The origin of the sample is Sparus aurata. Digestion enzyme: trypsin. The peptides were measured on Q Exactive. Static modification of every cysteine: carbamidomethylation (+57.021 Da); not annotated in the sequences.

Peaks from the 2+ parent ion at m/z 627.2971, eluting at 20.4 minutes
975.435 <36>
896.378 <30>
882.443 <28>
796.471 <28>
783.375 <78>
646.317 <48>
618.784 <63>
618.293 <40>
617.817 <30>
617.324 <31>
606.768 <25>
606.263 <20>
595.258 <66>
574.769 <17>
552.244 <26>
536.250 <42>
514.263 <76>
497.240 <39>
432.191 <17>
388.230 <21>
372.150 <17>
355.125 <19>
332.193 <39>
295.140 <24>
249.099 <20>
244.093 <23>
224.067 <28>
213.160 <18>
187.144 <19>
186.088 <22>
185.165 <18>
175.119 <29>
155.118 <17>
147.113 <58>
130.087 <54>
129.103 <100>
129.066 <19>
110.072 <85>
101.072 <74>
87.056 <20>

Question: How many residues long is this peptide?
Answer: 10 residues in total.

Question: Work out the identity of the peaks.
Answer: {"110.072": "Imm-H", "783.375": "y6", "101.072": "a1", "618.784": "precursor-NH3^2+", "646.317": "y5", "618.293": "precursor-H2O^2+", "497.240": "y8-NH3^2+", "175.119": "y1", "882.443": "y7", "244.093": "b2", "388.230": "y3", "87.056": "Imm-N", "355.125": "b3-NH3", "372.150": "b3"}

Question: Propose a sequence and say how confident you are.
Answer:
1) QDQVHEEVNR: 99%

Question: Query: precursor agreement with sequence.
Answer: The computed m/z is 627.2971; the error is therefore 0.0 ppm.

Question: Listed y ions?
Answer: y1, y3, y5, y6 and y7.